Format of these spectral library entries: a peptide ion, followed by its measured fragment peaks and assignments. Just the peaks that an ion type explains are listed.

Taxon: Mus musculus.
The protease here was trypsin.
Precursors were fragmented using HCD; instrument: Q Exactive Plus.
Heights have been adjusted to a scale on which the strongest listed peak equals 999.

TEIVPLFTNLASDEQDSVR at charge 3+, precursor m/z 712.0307
175.119 186 y1
183.149 147 int. PL-CO
185.165 80 int. IV-CO
200.139 60 int. NL-CO
203.103 277 a2
211.144 213 int. PL
213.088 47 b2-H2O
213.160 64 int. IV
216.098 111 int. TN
228.135 43 int. NL
231.098 776 b2
233.165 116 int. LF-CO
261.161 39 int. LF
274.188 44 y2
342.203 59 int. EIV
344.183 514 b3
358.214 89 int. PLF
361.222 154 y3
443.253 187 b4
459.261 58 int. PLFT
476.248 108 y4
573.304 102 int. PLFTN
604.305 129 y5
653.392 80 b6
686.390 103 int. PLFTNL
733.349 222 y6
800.455 63 b7
848.372 141 y7
935.411 999 y8
988.436 50 y9-H2O
1006.444 580 y9
1015.540 74 b9
1119.527 72 y10
1233.568 64 y11
1334.612 59 y12
Confidence in the match: very high

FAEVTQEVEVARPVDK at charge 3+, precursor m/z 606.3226
129.103 325 y1-H2O
130.087 155 y1-NH3
147.113 233 y1
173.092 79 int. AE-CO
183.113 175 int. VT-H2O
191.118 999 a2
201.087 185 int. AE
201.124 285 int. VT
212.103 67 int. TQ-H2O
219.113 849 b2
229.119 140 int. EV
230.114 314 int. TQ
258.109 109 int. QE
262.140 124 y2
312.155 101 int. PVD
348.156 430 b3
359.157 169 int. TQE
458.261 165 y4
571.317 88 y10++
614.361 101 y5
626.342 94 y11-H2O++
626.834 152 y11-NH3++
635.345 137 y11++
685.400 231 y6
685.870 441 y12++
735.402 226 y13++
784.471 203 y7
790.923 89 y14-H2O++
799.925 234 y14++
835.448 148 y15++
913.511 457 y8
1012.579 303 y9
1141.620 293 y10
1269.686 66 y11
Confidence in the match: very high

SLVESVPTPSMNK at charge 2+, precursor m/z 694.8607
129.103 877 y1-H2O
130.086 203 y1-NH3
147.113 296 y1
173.129 350 a2
201.124 554 b2
300.192 147 b3
392.193 150 y3
498.255 123 b5-H2O
576.283 377 y5
756.366 139 y7-H2O
774.385 999 y7
960.477 209 y9
1089.515 140 y10
1110.565 751 b11-H2O
Confidence in the match: very high